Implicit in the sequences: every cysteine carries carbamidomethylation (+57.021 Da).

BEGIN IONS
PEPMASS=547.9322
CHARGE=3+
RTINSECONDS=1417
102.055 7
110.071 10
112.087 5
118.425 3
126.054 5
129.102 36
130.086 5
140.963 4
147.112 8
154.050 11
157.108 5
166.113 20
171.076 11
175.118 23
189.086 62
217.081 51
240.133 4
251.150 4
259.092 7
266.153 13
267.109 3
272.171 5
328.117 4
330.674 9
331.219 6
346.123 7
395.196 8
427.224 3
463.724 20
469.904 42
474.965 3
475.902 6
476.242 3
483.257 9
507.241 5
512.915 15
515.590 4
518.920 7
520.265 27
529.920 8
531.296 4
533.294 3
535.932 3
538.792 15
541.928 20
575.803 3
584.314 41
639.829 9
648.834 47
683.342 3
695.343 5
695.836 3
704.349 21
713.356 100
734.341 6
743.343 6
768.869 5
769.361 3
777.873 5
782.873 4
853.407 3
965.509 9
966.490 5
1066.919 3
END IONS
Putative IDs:
  SEEEKLHEEAERR - 99%
Formula: C66H108N22O27
Monoisotopic mass: 1640.7754 Da
Precursor mass error: -0.4 ppm
Intensity explained: 69%
Cleavages seen: 11 of 12
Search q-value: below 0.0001
Order taken from the database: A10-E11
Annotation:
imm(E): 102.055
imm(H): 110.071
imm(R-NH3): 112.087
y1-H2O: 157.108
y2 2+: 166.113
y1: 175.118
a2: 189.086
b2: 217.081
internal LH: 251.150
internal EE: 259.092
y4 2+: 266.153
internal HE: 267.109
b3-H2O: 328.117
y5 2+: 330.674
y2: 331.219
b3: 346.123
y6 2+: 395.196
y7 2+: 463.724
y12 3+: 518.920
y8 2+: 520.265
y4: 531.296
precursor-H2O 3+: 541.928
y9-NH3 2+: 575.803
y9 2+: 584.314
y10-H2O 2+: 639.829
y10 2+: 648.834
y11-H2O 2+: 704.349
y11 2+: 713.356
b12 2+: 734.341
y12-H2O 2+: 768.869
y12-NH3 2+: 769.361
y12 2+: 777.873
b7: 853.407

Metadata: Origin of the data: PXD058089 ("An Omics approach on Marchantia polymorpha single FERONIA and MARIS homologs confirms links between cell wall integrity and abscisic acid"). Organism: Marchantia polymorpha. Experimental condition: run type: fraction series; material: thallus with rhizoids; pooled conditions: Tak-1, Tak-2, Mpfer-1, Mpmri-1; extract: strong cation exchange fractionation; fraction: SCX fraction 8. The sample was digested using trypsin. Instrument: Q Exactive Plus, HCD.